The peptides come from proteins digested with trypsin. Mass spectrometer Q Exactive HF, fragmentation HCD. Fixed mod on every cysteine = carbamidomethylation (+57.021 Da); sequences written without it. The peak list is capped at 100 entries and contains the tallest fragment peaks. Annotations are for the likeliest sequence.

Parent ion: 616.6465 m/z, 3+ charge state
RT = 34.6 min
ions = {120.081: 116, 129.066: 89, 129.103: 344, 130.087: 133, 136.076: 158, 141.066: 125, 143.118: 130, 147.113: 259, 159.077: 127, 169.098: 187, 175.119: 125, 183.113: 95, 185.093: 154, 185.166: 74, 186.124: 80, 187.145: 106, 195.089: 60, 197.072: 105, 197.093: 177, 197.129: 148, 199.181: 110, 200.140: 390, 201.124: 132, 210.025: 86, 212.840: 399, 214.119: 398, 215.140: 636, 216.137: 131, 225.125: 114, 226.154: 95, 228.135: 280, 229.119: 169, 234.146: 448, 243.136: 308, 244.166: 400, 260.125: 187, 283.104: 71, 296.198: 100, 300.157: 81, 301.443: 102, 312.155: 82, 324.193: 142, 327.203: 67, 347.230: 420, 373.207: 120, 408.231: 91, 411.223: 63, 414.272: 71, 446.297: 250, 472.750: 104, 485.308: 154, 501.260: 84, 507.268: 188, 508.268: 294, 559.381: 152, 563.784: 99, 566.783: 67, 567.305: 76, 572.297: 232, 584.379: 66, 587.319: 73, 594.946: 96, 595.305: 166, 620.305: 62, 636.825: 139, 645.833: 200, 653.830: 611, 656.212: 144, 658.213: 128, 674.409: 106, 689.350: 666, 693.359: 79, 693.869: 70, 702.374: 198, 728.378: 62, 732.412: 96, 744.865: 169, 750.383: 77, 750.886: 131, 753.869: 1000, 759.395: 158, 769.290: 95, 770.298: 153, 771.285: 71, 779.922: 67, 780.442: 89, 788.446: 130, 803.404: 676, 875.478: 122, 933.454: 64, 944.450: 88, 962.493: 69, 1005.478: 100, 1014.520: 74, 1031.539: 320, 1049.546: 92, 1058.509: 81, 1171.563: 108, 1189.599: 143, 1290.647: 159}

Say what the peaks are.
175.119	y1 +R
408.231	y8^2+
472.750	y9^2+ +E
508.268	y10^2+ +A
572.297	y11^2+ +Q
653.830	y12^2+ +Y
689.350	y13^2+ +A
753.869	y14^2+ +E
803.404	y15^2+ +V
243.136	b2 +EL
563.784	y11-17^2+
744.865	y14-18^2+
225.125	b2-18
324.193	b3-18
215.140	a2
300.157	internal-VEA
136.076	immonium Y

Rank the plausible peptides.
ELVEAYQAESAATGRPR
How sure: almost certain

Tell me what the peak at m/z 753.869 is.
mz=753.869; ion=y14^2+; description=the last 14 residues (EAYQAESAATGRPR), charge 2+